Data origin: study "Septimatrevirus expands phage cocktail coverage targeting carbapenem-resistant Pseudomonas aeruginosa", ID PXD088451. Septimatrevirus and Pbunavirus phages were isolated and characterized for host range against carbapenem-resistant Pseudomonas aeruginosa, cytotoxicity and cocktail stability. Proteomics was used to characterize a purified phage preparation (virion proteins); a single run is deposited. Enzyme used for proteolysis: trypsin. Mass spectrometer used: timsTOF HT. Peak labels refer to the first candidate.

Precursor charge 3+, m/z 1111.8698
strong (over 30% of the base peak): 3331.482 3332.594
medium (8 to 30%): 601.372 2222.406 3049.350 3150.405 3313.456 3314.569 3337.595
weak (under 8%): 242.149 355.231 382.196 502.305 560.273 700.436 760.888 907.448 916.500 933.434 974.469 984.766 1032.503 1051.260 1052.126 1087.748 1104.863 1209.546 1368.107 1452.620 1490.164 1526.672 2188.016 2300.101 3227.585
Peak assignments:
mz,ion
760.89,y14++
2188.02,y19+
1209.55,y21++
1490.16,y26++
242.15,b2+
355.23,b3+
502.31,b4+
601.37,b5+
700.44,b6+
916.50,b8+
2300.10,b19+
Best hit: [Carbamidomethyl]-IALFVVESDDPDYYEKPFNPDGITPGSYK (confidence 0.35) / other (confidence 0.65)